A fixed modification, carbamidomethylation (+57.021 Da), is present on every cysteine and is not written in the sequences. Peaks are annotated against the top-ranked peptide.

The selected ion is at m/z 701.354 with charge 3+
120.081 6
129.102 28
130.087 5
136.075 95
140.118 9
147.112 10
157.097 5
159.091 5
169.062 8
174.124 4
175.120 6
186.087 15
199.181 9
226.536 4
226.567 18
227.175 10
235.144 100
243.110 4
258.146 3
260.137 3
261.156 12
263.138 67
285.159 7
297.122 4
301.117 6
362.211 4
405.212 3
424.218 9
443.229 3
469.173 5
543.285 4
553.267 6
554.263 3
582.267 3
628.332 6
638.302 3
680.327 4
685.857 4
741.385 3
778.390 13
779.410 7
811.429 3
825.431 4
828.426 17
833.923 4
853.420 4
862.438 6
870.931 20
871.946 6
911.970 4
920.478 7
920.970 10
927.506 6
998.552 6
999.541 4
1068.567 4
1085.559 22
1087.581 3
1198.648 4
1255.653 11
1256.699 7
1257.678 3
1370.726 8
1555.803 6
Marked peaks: y1 147.112 | y2 261.156 | y3 424.218 | y4 553.267 | y6 828.426 | y7 927.506 | y9 1085.559 | y9++ 543.285 | y10 1198.648 | y11 1255.653 | y11++ 628.332 | y12++ 685.857 | y14 1555.803 | y14++ 778.390 | y16++ 870.931 | y17++ 920.478 | b2 263.138 | b3 362.211 | y1-H2O 129.102 | y1-NH3 130.087 | y15-NH3++ 833.923 | y17-NH3++ 911.970 | a2 235.144 | int VG 157.097 | int GQ 186.087 | int GQG 243.110 | int GIS 258.146 | int VGQ 285.159 | int GQD 301.117 | int KFE 405.212 | Imm-F 120.081 | Imm-Y 136.075
Suggested sequence: VYVGQGQDGISAVKFEYNK
Match probability: 99%
PTMs: none
Formula: C95H144N24O30
Calculated monoisotopic mass: 2101.0480 Da
Share of listed intensity explained: 74%
Backbone bonds with an ion: 13 of 18

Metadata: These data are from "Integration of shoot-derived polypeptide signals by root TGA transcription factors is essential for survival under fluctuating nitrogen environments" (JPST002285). The sample was obtained from Arabidopsis thaliana. Digest: trypsin. The fragmentation method was HCD, and the measurements were made on Orbitrap Exploris 480.